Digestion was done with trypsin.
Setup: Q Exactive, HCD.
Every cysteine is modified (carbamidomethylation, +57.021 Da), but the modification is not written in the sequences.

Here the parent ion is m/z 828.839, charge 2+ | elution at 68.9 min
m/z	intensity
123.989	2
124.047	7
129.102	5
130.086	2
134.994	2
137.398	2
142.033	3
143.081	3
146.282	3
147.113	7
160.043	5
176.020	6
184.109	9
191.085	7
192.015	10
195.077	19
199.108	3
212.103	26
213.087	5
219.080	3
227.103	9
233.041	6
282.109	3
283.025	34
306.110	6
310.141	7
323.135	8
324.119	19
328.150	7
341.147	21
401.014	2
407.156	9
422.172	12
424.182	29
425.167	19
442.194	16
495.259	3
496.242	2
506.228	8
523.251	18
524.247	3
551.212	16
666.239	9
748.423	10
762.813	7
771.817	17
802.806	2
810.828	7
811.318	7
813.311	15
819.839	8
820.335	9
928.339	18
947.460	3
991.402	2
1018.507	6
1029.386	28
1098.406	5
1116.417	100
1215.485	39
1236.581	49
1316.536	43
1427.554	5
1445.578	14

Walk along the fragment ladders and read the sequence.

Converting the precursor at m/z 828.839 (2+) to neutral mass gives 1655.663 Da.

y ladder, starting at 19.018 for water plus a proton, read from the C-terminus:
y1 147.113: +128.095 = K
y3 422.172: +275.059 = a mass that would fit C(+57.02) + D
y4 551.212: +129.040 = E
y5 666.239: +115.027 = D
y6 813.311: +147.072 = F
y7 928.339: +115.028 = D
y8 1029.386: +101.047 = T
y9 1116.417: +87.031 = S
y10 1215.485: +99.068 = V
y11 1316.536: +101.051 = T
y12 1445.578: +129.042 = E
Remaining mass between the last y ion and MH+: 211.09 = a mass that would fit N + P

From the N-terminus, the b series, with one proton (1.007) as its origin:
b2 212.103: +211.096 = a mass that would fit N + P
b3 341.147: +129.044 = E
b4 442.194: +101.047 = T

Together the steps give [gap 211.096]ETVSTDFDE[gap 275.059]K, with each open stretch written as its mass.

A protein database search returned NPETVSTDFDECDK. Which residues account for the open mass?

NP accounts for the 211.096 gap (calc. 211.096).
C(cam)D accounts for the 275.059 gap (calc. 275.058).
The whole peptide comes to 1655.662 Da, against 1655.663 measured.

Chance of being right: 0.99
Fragment matches: 147.113 -> y_1+, 422.172 -> y_3+, 551.212 -> y_4+, 666.239 -> y_5+, 813.311 -> y_6+, 928.339 -> y_7+, 1029.386 -> y_8+, 1116.417 -> y_9+, 1215.485 -> y_10+, 1316.536 -> y_11+, 1445.578 -> y_12+, 771.817 -> y_13++, 212.103 -> b_2+, 341.147 -> b_3+, 442.194 -> b_4+, 129.102 -> y_1-H2O+, 130.086 -> y_1-NH3+, 1098.406 -> y_9-H2O+, 1427.554 -> y_12-H2O+, 762.813 -> y_13-H2O++, 195.077 -> b_2-NH3+, 323.135 -> b_3-H2O+, 324.119 -> b_3-NH3+, 424.182 -> b_4-H2O+, 425.167 -> b_4-NH3+, 523.251 -> b_5-H2O+, 184.109 -> a_2+, 819.839 -> precursor-H2O++, 199.108 -> internal-PE-CO, 227.103 -> internal-PE, 310.141 -> internal-PET-H2O, 328.150 -> internal-PET, 820.335 -> precursor-H2O++ isotope